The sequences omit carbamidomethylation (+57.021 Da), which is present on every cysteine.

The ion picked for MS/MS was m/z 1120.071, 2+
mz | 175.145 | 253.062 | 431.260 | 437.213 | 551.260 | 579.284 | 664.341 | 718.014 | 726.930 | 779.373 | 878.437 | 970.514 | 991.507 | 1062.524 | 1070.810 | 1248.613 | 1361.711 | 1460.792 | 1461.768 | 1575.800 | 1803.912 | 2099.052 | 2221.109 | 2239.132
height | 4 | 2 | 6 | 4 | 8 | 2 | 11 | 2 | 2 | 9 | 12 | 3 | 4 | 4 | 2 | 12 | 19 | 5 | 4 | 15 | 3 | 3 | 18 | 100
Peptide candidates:
  LDQHPSTVGMVARVCLATGAR [low]
Precursor neutral mass: 2238.127 Da
Peak identities: 1361.711 y13, 1460.792 y14, 779.373 b7, 878.437 b8, 2239.132 p

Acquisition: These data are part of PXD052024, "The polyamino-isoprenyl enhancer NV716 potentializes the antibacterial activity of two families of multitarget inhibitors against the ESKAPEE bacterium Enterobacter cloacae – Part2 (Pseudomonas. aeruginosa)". Taxonomy: Pseudomonas aeruginosa BWHPSA046. Recorded for this sample: strain: PAO1; material: total cell lysate; extract: streptavidin enrichment of desthiobiotin-clicked proteins. The protein sample was treated with trypsin for digestion. Note that the instrument was Q Exactive Plus. Multiply charged fragments may be listed at their singly charged m/z, since the data were charge-deconvoluted.